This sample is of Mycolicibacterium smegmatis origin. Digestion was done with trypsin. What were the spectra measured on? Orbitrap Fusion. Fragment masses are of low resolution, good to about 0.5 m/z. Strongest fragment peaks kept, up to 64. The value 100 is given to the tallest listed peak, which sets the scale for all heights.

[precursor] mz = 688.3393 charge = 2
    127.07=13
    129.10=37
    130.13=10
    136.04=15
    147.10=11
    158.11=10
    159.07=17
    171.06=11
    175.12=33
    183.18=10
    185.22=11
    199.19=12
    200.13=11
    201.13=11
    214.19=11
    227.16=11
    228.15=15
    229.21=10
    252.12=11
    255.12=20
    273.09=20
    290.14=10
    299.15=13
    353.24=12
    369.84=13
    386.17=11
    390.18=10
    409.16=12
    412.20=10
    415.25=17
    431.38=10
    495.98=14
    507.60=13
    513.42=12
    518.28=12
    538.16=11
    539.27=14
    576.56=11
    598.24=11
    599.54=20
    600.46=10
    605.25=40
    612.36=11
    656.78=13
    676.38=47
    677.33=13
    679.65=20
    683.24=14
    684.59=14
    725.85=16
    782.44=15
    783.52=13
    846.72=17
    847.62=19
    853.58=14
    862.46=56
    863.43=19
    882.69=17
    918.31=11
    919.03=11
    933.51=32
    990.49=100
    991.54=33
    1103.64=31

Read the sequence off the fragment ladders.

The neutral mass of the precursor (m/z 688.3393, 2+) is 1374.664 Da.

The y series is read from the C-terminus and starts from water plus a proton (19.018):
y1 175.12: +156.10 = R
y3 390.18: +215.06 = a gap that may be K/Q + S, or N + T (this step gives no order)
y4 518.28: +128.10 = K/Q
y5 605.25: +86.97 = S
y6 676.38: +71.13 = A
y7 862.46: +186.08 = W
y8 933.51: +71.05 = A
y9 990.49: +56.98 = G
y10 1103.64: +113.15 = L/I
Gap between the last y ion and the whole peptide (MH+): 272.03 = a gap that this step does not resolve

Stepping through the b ions from the N-terminus, beginning from a proton (1.007):
b(n) 273.09: +272.08 = a gap that this step does not resolve
b(n) 386.17: +113.08 = L/I

These steps get as far as [gap 272.08]LGAWAS(K/Q)[gap 215.06]R, leaving the gaps open. Read L as L or I.

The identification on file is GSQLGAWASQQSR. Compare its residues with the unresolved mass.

- GSQ: calculated 272.112, observed 272.08
- QS: calculated 215.091, observed 215.06
Its calculated mass is 1374.664 Da, and the precursor gives 1374.664.

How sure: almost certain
Peak identities:
* 990.49 = y9
* 862.46 = y7
* 676.38 = y6
* 605.25 = y5
* 991.54 = y9 iso1
* 175.12 = y1
* 933.51 = y8
* 1103.64 = y10
* 255.12 = b3-H2O
* 273.09 = b3
* 679.65 = p-H2O²⁺
* 863.43 = y7 iso1
* 159.07 = Imm-W
* 415.25 = a5
* 495.98 = y9²⁺
* 677.33 = y6 iso1
* 127.07 = b2-H2O
* 518.28 = y4
* 386.17 = b4
* 390.18 = y3
* 158.11 = y1-NH3